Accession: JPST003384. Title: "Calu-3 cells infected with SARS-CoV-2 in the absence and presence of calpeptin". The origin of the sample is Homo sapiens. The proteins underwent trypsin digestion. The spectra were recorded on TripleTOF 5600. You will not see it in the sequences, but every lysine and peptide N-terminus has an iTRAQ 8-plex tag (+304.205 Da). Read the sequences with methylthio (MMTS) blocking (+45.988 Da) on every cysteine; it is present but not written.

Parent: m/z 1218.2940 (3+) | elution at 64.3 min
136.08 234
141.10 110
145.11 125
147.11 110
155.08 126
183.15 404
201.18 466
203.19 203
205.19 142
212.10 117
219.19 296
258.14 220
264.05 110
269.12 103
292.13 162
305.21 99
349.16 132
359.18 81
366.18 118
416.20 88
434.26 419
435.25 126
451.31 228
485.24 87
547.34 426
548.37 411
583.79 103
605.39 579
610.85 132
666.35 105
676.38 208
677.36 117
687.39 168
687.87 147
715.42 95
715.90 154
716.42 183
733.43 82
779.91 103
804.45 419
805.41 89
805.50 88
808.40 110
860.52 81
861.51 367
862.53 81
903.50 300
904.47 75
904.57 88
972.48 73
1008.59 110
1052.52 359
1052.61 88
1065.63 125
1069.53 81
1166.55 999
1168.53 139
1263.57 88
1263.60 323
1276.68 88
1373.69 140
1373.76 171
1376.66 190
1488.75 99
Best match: ELEQVCNPIISGLYQGAGGPGPGGFGAQGPK [99%]
Modified residues: only the fixed ones
Monoisotopic mass: 3651.8639 Da
Precursor mass error: -1.0 ppm
Matched intensity: 58%
Protein match: Heat shock 70 kDa protein 1A (HSPA1A, P0DMV8)
Observed mass: 3651.860 Da
Labelled peaks: {"y1 +K": 451.31, "y2 +P": 548.37, "y3 +G": 605.39, "y6 +GAQ": 861.51, "y7 +F": 1008.59, "y11": 1276.68, "y12 +P": 1373.76, "y12^2": 687.39, "y13^2 +G": 715.90, "y15^2 +AG": 779.91, "b1 +E": 434.26, "b2 +L": 547.34, "b3 +E": 676.38, "b4 +Q": 804.45, "b5 +V": 903.50, "b6 +C": 1052.52, "b7 +N": 1166.55, "b8 +P": 1263.60, "y4-NH3": 716.42, "internal-GP": 155.08, "internal-NP": 212.10, "internal-ISG": 258.14, "internal-CN": 264.05, "internal-YQ": 292.13, "imm. Y": 136.08}